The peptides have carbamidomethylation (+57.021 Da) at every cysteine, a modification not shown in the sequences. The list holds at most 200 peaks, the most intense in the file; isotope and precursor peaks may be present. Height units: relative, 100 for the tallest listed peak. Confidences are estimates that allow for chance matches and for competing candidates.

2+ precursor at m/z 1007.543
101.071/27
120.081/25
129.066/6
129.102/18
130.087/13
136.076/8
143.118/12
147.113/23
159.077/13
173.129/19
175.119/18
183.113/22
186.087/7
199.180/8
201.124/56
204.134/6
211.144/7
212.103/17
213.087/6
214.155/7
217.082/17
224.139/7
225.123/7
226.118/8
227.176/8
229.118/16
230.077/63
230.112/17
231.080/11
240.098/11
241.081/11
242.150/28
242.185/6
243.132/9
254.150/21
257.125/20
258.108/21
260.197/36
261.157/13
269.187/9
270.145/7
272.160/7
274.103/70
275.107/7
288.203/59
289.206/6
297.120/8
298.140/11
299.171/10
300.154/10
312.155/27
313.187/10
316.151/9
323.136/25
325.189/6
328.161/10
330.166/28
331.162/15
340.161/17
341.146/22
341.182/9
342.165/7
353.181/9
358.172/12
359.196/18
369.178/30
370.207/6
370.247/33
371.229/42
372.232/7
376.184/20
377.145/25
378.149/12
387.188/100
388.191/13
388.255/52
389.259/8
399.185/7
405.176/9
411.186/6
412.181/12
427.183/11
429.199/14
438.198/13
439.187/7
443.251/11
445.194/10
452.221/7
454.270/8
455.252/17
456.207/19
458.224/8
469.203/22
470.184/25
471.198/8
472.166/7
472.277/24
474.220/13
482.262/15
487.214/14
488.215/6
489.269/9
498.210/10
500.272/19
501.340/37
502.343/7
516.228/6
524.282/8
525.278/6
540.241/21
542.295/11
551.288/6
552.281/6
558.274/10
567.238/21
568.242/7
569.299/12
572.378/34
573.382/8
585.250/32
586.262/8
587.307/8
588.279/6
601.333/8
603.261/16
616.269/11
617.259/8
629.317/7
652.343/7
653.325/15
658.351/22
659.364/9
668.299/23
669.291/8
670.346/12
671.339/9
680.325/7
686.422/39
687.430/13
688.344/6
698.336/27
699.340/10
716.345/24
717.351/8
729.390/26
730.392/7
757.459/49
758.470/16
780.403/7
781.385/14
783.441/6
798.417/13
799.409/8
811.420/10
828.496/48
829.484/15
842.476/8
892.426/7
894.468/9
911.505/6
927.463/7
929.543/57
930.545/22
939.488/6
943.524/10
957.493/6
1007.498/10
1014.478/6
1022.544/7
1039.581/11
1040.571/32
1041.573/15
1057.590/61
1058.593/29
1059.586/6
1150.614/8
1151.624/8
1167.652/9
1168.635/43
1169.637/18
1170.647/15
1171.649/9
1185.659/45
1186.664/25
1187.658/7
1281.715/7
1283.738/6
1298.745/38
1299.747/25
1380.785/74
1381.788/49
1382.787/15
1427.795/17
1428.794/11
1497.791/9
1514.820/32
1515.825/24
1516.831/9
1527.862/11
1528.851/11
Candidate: LSADLSELQQTAANAIQLK
Posterior probability: 99%
Modifications: none | Chemical formula: C86H148N24O31 | Monoisotopic mass: 2013.0742 Da | Explained intensity: 55% | Measured neutral mass: 2013.071 Da | Stretches of unproven order: L1-S2
Marked peaks:
y1: 147.113
y2: 260.197
y3: 388.255
y4: 501.340
y5: 572.378
y6: 686.422
y7: 757.459
y8: 828.496
y9: 929.543
y11: 1185.659
y12: 1298.745
y13: 1427.795
y14: 1514.820
b2: 201.124
b3: 272.160
b4: 387.188
b5: 500.272
b6: 587.307
b7: 716.345
b9: 957.493
y1-H2O: 129.102
y1-NH3: 130.087
y2-H2O: 242.185
y3-H2O: 370.247
y3-NH3: 371.229
y10-NH3: 1040.571
y11-H2O: 1167.652
y11-NH3: 1168.635
y12-NH3: 1281.715
y14-NH3: 1497.791
b2-H2O: 183.113
b3-H2O: 254.150
b4-H2O: 369.178
b5-H2O: 482.262
b6-H2O: 569.299
b7-H2O: 698.336
b8-H2O: 811.420
a2: 173.129
a4: 359.196
a5: 472.277
int. SA: 159.077
int. AN: 186.087
int. QT-H2O: 212.103
int. LQ-CO: 214.155
int. SE: 217.082
int. EL-H2O: 225.123
int. DL: 229.118
int. QT: 230.112
int. LQ: 242.150
int. EL: 243.132
int. QQ: 257.125
int. SAD: 274.103
int. DLS-H2O: 298.140
int. NAI: 299.171
int. ADL: 300.154
int. LSE-H2O: 312.155
int. AIQ: 313.187
int. DLS: 316.151
int. AANA: 328.161
int. LSE: 330.166
int. QQT-H2O: 340.161
int. QQT: 358.172
int. LQQ: 370.207
int. LSEL: 443.251
int. DLSE: 445.194
int. SELQ: 458.224
Q immonium: 101.071
int. SAD M+1: 275.107
y3-NH3 M+1: 372.232
b4 M+1: 388.191
y3 M+1: 389.259
y4 M+1: 502.343
y5 M+1: 573.382
y6 M+1: 687.430
b7-H2O M+1: 699.340
b7 M+1: 717.351
y9 M+1: 930.545
y10-NH3 M+1: 1041.573
y11-NH3 M+1: 1169.637
y11-NH3 M+2: 1170.647
y11-NH3 M+3: 1171.649
y11 M+1: 1186.664
y11 M+2: 1187.658
y12 M+1: 1299.747
y13 M+1: 1428.794
y14 M+1: 1515.825
y14 M+2: 1516.831

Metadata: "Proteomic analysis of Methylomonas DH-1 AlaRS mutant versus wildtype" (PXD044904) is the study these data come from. Organism of origin: Methylomonas sp. Sample details: strain: DH-1; material: cells; medium: nitrate mineral salts medium with 20% methane. Digestion: trypsin. Acquisition: HCD on Q Exactive Plus.